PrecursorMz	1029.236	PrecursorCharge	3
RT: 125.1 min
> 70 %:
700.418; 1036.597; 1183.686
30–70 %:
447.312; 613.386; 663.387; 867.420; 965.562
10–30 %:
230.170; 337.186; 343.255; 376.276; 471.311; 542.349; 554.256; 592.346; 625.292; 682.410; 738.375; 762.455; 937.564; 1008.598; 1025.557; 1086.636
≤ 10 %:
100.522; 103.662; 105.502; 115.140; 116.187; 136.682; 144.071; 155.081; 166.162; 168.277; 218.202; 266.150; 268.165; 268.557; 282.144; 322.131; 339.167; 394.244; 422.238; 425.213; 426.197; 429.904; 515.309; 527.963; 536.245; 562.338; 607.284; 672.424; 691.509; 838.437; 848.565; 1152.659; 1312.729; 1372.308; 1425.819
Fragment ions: y1 (376.28); y2 (447.31); y3 (562.34); y4 (663.39); y5 (762.46); y8 2+ (515.31); y9 (1086.64); y10 (1183.69); y10 2+ (592.35); y11 (1312.73); y12 (1425.82); y19 2+ (1025.56); b1 (343.26); b2 (471.31); b3 (542.35); b4 (613.39); b5 (700.42); b8 (965.56); b9 (1036.60); b5-H2O (682.41); a5 (672.42); a8 (937.56); a9 (1008.60); int PG (155.08); int PPA (266.15); int PGL (268.17); int SPP (282.14); int PPAA (337.19); int PPSG (339.17); int PGPGL (422.24); int PPSGS (426.20); int PPSGSQ (554.26); cleaved tag (230.17)
Hits:
  [+229.1629]-LQAASPPAAPPSGSQALEPGPGLVTDAK[+229.1629] (99%)
Modifications: a TMT 6/10/11-plex tag on the N-terminus and a TMT 6/10/11-plex tag on K28; Formula: C131[13C]8H227N33[15N]2O43; Theoretical neutral mass: 3084.6861 Da; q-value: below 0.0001; From protein: cAMP-dependent protein kinase type II-alpha regulatory subunit (PRKAR2A, A0ABI8AAM4); Species: Felis catus; Order not shown by the fragments: P6-A8, P10-A16, P21-L23

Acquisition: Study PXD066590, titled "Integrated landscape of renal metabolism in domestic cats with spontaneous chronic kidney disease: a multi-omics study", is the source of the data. The sample material stems from Felis catus. Sample details: material: kidney cortex. The digestion used trypsin. Spectra from Orbitrap Fusion Lumos.